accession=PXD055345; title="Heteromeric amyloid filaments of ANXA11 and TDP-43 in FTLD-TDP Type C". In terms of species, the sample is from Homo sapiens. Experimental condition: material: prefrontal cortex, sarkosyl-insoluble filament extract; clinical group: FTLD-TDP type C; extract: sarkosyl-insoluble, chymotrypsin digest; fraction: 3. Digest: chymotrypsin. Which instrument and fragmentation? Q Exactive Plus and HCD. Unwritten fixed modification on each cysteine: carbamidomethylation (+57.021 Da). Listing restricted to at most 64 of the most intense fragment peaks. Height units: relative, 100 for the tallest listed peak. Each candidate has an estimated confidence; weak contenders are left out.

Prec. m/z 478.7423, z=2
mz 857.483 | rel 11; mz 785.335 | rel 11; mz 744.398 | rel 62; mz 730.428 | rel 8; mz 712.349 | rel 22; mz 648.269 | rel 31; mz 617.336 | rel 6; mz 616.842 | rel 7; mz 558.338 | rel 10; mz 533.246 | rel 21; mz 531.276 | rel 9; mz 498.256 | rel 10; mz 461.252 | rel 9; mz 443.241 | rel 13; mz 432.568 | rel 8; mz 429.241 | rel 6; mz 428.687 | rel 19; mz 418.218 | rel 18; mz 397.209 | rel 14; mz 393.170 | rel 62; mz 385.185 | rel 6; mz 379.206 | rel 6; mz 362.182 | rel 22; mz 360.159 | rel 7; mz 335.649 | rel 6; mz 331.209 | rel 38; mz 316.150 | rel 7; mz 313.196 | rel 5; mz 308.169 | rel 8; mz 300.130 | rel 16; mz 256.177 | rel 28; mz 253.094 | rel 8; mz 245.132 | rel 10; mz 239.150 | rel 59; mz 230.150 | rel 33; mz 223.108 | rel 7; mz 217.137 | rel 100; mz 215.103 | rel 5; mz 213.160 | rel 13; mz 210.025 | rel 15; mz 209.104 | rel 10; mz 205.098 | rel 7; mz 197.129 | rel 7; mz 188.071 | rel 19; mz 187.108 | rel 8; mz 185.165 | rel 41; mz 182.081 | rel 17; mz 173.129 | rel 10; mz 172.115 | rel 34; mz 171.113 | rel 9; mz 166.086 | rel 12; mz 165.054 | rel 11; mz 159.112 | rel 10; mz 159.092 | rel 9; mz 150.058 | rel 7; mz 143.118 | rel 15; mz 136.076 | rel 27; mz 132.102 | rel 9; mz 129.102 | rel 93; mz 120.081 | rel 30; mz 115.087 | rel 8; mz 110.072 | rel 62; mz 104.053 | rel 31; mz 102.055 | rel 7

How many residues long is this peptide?
Number of residues: 8.

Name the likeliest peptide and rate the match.
MIDVTKSY - 99%

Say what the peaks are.
104.053 is imm M, 136.076 is imm Y, 182.081 is y1, 217.137 is a2, 245.132 is b2, 360.159 is b3, 397.209 is y3, 498.256 is y4, 712.349 is y6